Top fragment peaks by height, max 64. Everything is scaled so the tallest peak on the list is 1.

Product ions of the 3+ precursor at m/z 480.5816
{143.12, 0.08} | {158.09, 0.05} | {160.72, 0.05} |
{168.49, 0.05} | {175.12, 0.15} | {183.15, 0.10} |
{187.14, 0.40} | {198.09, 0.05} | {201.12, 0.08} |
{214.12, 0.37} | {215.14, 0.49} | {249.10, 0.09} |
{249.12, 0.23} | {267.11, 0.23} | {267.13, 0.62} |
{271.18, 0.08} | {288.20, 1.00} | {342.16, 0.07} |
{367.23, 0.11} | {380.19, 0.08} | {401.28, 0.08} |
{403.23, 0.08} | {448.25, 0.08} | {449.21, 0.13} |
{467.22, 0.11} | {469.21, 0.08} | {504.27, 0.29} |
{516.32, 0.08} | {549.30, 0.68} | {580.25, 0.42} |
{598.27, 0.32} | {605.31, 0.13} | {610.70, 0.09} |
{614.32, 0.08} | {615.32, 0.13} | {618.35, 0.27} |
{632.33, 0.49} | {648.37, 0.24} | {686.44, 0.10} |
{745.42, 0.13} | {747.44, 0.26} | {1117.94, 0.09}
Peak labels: 175.12 -> y1 +R, 288.20 -> y2 +L, 403.23 -> y3 +D, 504.27 -> y4 +T, 632.33 -> y5 +Q, 745.42 -> y6 +L, 267.11 -> b2 +EH, 380.19 -> b3 +I, 467.22 -> b4 +S, 598.27 -> b5 +M, 158.09 -> y1-NH3, 271.18 -> y2-NH3, 614.32 -> y5-H2O, 615.32 -> y5-NH3, 249.10 -> b2-H2O, 449.21 -> b4-H2O, 580.25 -> b5-H2O, 201.12 -> internal IS
Proposed peptides:
1) EHISMPLQTDLR (prob. 0.99)
Modified residues: none; Theoretical neutral mass: 1438.7238 Da; Mass error: -0.6 ppm; Intensity explained: 45%; Bond coverage: 10 of 11; Protein match: Serine/threonine-protein kinase/endoribonuclease IRE2 (ERN2, Q76MJ5); Residues: 825-836; Observed mass: 1438.723 Da; Specificity: one end was not made by the enzyme

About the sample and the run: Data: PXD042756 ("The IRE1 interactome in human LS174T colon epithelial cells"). Source species: Homo sapiens. Affinity purification mass spectrometry in LS174T colon epithelial cells compared interaction partners of FLAG-tagged IRE1beta and IRE1alpha against empty-vector control cells. Transgene expression was induced with doxycycline, with three pulldown repeats per condition. Sample details: strain: LS174T; material: colon epithelial cell line. Proteolytic enzyme: trypsin. Instrument of acquisition: Q Exactive. Multiply charged fragments may be listed at their singly charged m/z, since the data were charge-deconvoluted.